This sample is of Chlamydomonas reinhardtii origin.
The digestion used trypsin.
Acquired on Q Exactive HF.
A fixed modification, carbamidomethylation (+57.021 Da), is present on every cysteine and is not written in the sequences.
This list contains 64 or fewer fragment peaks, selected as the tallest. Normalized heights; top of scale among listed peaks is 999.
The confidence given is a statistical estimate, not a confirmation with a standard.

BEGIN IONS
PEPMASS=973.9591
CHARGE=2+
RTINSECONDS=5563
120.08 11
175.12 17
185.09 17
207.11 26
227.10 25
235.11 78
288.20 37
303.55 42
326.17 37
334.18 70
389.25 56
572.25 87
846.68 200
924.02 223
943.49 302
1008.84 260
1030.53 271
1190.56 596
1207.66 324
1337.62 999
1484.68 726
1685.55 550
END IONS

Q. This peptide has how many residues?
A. Number of residues: 16.

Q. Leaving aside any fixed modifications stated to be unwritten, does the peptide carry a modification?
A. No.

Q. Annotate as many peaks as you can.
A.
- y1 +R, 175.12
- y2 +L, 288.20
- y3 +T, 389.25
- y8, 943.49
- y9 +S, 1030.53
- y10 +C, 1190.56
- y11 +F, 1337.62
- y12 +F, 1484.68
- b2 +AY, 235.11
- b3 +V, 334.18
- a2, 207.11
- internal SP, 185.09
- internal PE, 227.10
- F immonium, 120.08

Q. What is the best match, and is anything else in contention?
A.
1. AYVEFFCSPEAWATLR - near certain, 99%

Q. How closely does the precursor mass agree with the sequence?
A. The error is +0.2 ppm relative to the theoretical m/z of 973.9589.

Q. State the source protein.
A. methylenetetrahydrofolate reductase (NADH) (CHLRE_10g433600v5, A0A2K3DA10), residues 475 to 490.

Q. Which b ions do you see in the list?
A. b2 and b3.